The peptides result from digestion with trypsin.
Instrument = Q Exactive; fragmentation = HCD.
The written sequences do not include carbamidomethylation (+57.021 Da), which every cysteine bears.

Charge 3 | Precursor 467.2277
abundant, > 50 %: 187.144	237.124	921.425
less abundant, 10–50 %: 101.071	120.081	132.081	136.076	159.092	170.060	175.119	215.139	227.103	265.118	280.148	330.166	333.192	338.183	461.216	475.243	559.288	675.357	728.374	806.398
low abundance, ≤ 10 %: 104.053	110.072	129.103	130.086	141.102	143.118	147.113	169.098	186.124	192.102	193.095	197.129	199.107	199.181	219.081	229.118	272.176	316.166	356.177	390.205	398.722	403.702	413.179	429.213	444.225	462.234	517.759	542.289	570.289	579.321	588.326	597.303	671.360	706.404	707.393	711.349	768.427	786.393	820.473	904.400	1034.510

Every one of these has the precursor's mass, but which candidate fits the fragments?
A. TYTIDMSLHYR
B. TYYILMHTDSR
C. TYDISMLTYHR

Select A (TYTIDMSLHYR). Per candidate, the matched b and y ions number 12 for A, 2 for B and 3 for C.

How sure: 0.99
Interpreted peaks: immonium M 104.053; immonium H 110.072; immonium Y 136.076; y1 175.119; int(TI-CO) 187.144; int(TI-H2O) 197.129; int(TI) 215.139; int(MS) 219.081; int(ID) 229.118; a2 237.124; b2 265.118; int(TID) 330.166; y2 338.183; y6²⁺ 403.702; y7²⁺ 461.216; y3 475.243; y8²⁺ 517.759; y4 588.326; y5 675.357; y6 806.398; y7-NH3 904.400; y7 921.425; y8 1034.510